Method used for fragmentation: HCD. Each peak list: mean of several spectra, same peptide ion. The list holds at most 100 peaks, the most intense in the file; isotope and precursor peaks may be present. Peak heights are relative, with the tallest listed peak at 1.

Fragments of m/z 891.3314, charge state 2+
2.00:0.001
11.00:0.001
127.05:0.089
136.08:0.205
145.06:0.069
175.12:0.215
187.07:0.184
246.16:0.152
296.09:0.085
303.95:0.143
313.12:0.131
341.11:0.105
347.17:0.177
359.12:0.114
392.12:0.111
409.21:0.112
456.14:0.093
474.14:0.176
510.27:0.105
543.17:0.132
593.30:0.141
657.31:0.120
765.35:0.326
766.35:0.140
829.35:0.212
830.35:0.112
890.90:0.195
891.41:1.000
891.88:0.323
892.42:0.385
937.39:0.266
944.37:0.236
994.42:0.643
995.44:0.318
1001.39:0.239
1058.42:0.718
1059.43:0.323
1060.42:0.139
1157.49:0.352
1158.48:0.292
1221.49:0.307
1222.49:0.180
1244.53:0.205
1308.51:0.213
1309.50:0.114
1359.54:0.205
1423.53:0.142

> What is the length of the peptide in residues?
Residue count: 17.

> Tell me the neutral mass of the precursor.
Computed: 1780.648 Da. Method: (m/z − 1.00728) × 2.

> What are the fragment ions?
175.12: y1; 246.16: y2; 409.21: y3; 510.27: y4; 657.31: y5; 829.35: y7; 944.37: y8; 1001.39: y9; 1058.42: y10; 1221.49: y11; 1308.51: y12; 1423.53: y13; 359.12: b4; 474.14: b5; 593.30: y5-CH4SO; 765.35: y7-CH4SO; 937.39: y9-CH4SO; 994.42: y10-CH4SO; 1157.49: y11-CH4SO; 1244.53: y12-CH4SO; 1359.54: y13-CH4SO; 341.11: b4-H2O; 456.14: b5-H2O; 543.17: b6-H2O; 145.06: a2; 187.07: int(GE); 136.08: imm. Y; 766.35: y7-CH4SO iso1; 830.35: y7 iso1; 995.44: y10-CH4SO iso1; 1059.43: y10 iso1; 1060.42: y10 iso2; 1158.48: y11-CH4SO iso1; 1222.49: y11 iso1; 1309.50: y12 iso1

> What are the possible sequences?
GN[Deamidated]GEDSYGGN[Deamidated]GDM[Oxidation]TYAR (confidence 99%)

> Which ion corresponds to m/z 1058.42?
The peak at m/z 1058.42 comes from y10, that is, the last 10 residues (GGNGDMTYAR), charge 1+.